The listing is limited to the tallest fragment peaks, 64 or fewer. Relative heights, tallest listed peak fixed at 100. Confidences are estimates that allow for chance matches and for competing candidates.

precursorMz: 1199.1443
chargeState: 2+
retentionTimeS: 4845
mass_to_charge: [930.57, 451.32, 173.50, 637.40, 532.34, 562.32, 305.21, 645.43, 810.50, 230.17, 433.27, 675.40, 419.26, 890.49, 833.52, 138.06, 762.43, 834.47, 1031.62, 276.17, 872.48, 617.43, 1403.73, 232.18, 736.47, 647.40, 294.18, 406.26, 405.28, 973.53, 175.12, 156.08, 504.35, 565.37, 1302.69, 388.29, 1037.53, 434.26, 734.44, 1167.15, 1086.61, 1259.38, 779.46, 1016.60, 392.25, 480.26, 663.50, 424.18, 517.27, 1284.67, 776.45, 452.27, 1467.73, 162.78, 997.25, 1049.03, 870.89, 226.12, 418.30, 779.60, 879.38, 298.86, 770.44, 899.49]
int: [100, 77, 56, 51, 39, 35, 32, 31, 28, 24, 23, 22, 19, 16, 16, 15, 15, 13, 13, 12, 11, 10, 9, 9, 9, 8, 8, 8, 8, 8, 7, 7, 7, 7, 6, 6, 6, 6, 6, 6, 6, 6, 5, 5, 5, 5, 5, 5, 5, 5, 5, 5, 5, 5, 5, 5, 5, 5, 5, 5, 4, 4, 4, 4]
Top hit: [+304.2071]-QELSQM[+15.9949]LSETPPVWK[+304.2071]
Confidence: 90%
Competing matches: none in contention
Elemental formula: C95[13C]14H175N21[15N]4O32S
Intensity explained: 55%
Cleavages seen: 12 of 14
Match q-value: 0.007
Protein match: Calcium uptake protein 3, mitochondrial (Micu3, A0A8I6A2H6)
Location: 182-196
Order not shown by the fragments: L7-E9
Peak assignments: 294.18 [int(PPV)], 305.21 [tag ion], 405.28 [a1], 433.27 [b1], 451.32 [y1], 480.26 [int(PPVW)], 562.32 [b2], 637.40 [y2], 647.40 [a3], 675.40 [b3], 734.44 [a4], 736.47 [y3], 762.43 [b4], 833.52 [y4], 872.48 [b5-18], 890.49 [b5], 930.57 [y5], 973.53 [b6-64], 1031.62 [y6], 1037.53 [b6], 1086.61 [b7-64], 1167.15 [precursor-64^2], 1302.69 [b9-64], 1403.73 [b10-64], 1467.73 [b10]

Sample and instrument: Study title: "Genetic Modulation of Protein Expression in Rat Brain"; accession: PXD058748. Sample origin: Rattus norvegicus. Proteins were proteolysed with trypsin. Mass spectrometer Orbitrap Fusion, fragmentation HCD.